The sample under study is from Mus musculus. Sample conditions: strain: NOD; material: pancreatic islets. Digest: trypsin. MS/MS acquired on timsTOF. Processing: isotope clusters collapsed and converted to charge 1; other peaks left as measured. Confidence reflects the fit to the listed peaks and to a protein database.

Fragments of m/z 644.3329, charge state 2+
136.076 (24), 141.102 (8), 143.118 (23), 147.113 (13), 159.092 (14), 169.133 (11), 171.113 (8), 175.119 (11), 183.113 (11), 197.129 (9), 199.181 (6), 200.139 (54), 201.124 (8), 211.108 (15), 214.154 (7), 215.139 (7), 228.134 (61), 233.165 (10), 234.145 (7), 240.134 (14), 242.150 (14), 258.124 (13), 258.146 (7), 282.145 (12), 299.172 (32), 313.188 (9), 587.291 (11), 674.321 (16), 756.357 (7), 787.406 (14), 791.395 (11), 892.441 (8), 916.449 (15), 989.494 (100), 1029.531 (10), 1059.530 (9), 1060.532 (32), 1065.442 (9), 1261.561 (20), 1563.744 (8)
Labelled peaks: y1 +K 147.113, y2 +S 234.145, y6 791.395, y7 +T 892.441, y8 +P 989.494, y9 +A 1060.532, b2 +NL 228.134, b3 +A 299.172, b2-NH3 211.108, b3-NH3 282.145, a2 200.139, LS-H2O internal 183.113, LS internal 201.124, PTWEEL internal 756.357, imm. W 159.092
Interpretation: NLAPTWEELSK
Estimated probability: 99%
Modifications: none
Elemental formula: C58H90N14O19
Monoisotopic mass: 1286.6507 Da
Intensity explained: 57%
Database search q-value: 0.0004
Source protein: Thioredoxin domain-containing protein 5 (Txndc5, Q91W90)
Residues: 340-350
Taxon: Mus musculus
Order not shown by the fragments: N1-L2, W6-L9